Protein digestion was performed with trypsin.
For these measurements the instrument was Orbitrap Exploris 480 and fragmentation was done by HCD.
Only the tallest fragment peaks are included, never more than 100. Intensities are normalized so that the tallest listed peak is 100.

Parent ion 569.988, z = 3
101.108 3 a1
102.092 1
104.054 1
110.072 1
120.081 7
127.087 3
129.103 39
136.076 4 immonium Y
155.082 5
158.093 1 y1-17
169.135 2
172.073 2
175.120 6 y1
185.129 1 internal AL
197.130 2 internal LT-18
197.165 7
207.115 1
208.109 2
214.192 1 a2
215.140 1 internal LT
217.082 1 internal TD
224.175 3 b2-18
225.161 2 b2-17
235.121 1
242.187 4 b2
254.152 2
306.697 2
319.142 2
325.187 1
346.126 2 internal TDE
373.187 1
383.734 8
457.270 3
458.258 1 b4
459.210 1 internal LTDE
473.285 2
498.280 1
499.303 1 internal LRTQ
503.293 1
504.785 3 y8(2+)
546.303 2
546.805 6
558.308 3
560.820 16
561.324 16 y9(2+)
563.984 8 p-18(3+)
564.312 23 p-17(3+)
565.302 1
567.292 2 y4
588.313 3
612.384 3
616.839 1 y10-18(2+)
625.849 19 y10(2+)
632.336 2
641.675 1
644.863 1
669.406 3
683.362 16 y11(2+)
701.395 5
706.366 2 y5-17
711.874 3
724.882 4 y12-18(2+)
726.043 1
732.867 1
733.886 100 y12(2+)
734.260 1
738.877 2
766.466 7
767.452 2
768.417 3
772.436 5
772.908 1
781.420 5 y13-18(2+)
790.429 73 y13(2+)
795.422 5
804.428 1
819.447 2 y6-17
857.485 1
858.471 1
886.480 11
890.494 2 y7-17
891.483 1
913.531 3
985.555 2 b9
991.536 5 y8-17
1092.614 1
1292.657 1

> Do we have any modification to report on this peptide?
None to report.

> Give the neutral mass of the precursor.
1706.942 Da, where the mass equals 3 times (m/z − 1.00728).

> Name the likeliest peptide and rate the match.
1. KLTDEITALRTQYR: 99%

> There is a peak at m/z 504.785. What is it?
m/z 504.785, ion y8(2+), the last 8 residues (TALRTQYR), charge 2+.

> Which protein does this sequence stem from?
Zinc resistance-associated protein homolog (DVU_3384, Q725P0, Nitratidesulfovibrio vulgaris), residues 97 to 110.

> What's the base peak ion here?
For m/z 733.886, the assignment is y12(2+): the last 12 residues (TDEITALRTQYR), charge 2+.